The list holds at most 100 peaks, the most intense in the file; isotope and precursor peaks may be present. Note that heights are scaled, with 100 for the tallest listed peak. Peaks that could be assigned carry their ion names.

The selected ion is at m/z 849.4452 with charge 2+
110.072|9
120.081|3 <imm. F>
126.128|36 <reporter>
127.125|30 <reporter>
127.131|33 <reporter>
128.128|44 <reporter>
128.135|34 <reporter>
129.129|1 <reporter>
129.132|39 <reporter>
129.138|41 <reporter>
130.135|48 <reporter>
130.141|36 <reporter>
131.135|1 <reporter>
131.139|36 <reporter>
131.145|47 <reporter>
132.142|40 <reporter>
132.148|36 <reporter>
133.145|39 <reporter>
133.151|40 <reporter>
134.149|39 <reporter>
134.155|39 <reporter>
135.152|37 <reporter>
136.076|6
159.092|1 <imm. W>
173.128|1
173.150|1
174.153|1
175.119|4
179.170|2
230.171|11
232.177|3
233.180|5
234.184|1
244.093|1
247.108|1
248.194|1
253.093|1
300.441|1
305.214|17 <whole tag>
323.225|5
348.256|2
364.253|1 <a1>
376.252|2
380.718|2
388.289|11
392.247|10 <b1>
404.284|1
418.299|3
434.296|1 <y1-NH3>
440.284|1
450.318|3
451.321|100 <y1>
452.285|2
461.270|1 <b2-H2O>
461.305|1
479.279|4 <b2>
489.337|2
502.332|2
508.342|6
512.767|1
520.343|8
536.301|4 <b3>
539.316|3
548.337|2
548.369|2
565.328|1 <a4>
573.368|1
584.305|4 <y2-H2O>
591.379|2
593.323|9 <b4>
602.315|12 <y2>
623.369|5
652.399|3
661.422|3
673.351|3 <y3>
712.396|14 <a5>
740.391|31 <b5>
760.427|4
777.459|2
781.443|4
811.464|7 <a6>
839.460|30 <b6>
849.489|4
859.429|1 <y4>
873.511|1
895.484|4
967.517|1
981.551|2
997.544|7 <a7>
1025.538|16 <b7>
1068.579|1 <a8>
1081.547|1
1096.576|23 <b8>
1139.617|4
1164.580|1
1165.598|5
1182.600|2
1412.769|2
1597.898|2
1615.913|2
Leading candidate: (+304.21)-SSGGFVWAC(+47.98)K(+304.21)
ID confidence: very likely, 90%
Calculated mass: 1696.8740 Da | Precursor error: +1.1 ppm | Bonds covered: 9 of 9 | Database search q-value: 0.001 | From protein: Isocitrate dehydrogenase [NADP], mitochondrial (IDH2, P48735) | Organism: Homo sapiens | Observed mass: 1696.876 Da | Stretches of unproven order: none

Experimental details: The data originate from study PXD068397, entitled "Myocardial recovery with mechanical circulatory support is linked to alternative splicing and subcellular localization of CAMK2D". The biological material was derived from Homo sapiens. Digestion was done with trypsin. Which instrument? Q Exactive HF-X. These are deconvoluted peaks, so an ion of higher charge, the precursor included, can appear at its 1+ m/z.